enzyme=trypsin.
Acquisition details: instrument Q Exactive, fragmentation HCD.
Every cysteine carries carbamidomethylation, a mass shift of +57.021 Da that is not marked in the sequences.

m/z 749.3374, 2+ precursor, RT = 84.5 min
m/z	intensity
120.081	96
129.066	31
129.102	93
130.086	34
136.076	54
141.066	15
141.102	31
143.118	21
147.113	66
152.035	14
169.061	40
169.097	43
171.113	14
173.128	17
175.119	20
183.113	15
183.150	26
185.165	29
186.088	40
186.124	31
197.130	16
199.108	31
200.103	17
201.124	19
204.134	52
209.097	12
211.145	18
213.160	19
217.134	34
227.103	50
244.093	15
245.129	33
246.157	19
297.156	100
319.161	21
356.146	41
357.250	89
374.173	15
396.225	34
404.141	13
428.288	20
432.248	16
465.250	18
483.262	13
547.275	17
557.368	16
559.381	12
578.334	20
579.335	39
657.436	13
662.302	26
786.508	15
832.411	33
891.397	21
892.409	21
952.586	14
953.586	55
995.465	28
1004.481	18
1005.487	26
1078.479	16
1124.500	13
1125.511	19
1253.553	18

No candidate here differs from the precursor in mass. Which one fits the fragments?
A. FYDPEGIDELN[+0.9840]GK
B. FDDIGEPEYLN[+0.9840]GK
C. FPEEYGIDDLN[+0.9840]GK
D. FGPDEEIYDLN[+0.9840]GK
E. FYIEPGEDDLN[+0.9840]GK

(C)
How many b and y ions match? 4 for A, 4 for B, 12 for C, 5 for D and 6 for E.

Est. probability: 0.99
Fragment ions:
120.081  immonium F
129.102  y(1)-H2O
147.113  y(1)
136.076  immonium Y
204.134  y(2)
356.146  int. PEE
130.086  y(1)-NH3
217.134  a(2)
245.129  b(2)
832.411  y(8)
186.124  y(2)-H2O
995.465  y(9)
662.302  y(6)
319.161  y(3)
1253.553  y(11)
547.275  y(5)
432.248  y(4)
374.173  b(3)
1124.500  y(10)